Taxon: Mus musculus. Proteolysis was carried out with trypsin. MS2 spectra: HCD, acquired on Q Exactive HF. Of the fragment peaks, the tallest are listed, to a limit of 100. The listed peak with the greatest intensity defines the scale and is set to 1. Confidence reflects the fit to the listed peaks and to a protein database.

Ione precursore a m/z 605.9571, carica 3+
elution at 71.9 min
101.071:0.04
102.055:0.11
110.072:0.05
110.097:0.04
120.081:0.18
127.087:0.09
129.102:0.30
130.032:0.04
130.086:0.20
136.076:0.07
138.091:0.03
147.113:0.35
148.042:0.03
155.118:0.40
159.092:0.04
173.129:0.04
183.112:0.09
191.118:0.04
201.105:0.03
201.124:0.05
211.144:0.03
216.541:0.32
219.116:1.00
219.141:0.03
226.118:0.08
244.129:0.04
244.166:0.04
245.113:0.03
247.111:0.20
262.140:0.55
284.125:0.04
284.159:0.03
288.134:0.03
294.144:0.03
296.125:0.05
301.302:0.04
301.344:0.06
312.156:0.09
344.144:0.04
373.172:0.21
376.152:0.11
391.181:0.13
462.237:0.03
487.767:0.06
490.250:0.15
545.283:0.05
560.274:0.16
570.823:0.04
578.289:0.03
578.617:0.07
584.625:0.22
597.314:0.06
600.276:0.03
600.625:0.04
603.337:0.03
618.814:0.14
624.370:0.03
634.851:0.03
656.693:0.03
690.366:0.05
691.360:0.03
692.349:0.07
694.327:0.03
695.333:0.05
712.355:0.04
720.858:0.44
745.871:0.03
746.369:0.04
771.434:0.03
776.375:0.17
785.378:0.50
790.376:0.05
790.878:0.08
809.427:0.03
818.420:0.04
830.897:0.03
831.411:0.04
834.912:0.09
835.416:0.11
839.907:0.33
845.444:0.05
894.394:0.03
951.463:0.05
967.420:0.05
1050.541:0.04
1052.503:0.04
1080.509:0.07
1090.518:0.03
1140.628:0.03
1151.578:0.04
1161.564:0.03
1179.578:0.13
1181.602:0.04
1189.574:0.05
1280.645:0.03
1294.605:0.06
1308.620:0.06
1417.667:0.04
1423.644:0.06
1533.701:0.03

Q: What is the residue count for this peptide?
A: 16 residues.

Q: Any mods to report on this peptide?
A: Yes, oxidation on M1.

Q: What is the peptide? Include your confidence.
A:
  M(+15.99)VEGFFDRGASIVEDK (high)

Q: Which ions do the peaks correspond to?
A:
m/z 102.055: imm E
m/z 120.081: imm F
m/z 129.102: y1-H2O
m/z 130.086: y1-NH3
m/z 147.113: y1
m/z 173.129: internal-SI-CO
m/z 183.112: b2-CH4SO
m/z 201.124: internal-SI
m/z 219.116: a2
m/z 244.129: y2-H2O
m/z 245.113: y2-NH3
m/z 247.111: b2
m/z 262.140: y2
m/z 312.156: b3-CH4SO
m/z 344.144: internal-VED
m/z 373.172: y3-H2O
m/z 376.152: b3
m/z 391.181: y3
m/z 487.767: y9++
m/z 490.250: y4
m/z 545.283: y10++
m/z 584.625: prec-CH4SO+++
m/z 600.276: prec-NH3+++
m/z 603.337: y5
m/z 618.814: y11++
m/z 690.366: y6
m/z 692.349: y12++
m/z 720.858: y13++
m/z 776.375: y14-H2O++
m/z 785.378: y14++
m/z 818.420: y8
m/z 834.912: y15++
m/z 835.416: y15++ M+1

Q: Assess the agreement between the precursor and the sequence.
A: The calculated m/z comes out at 605.9576, for an error of -0.8 ppm.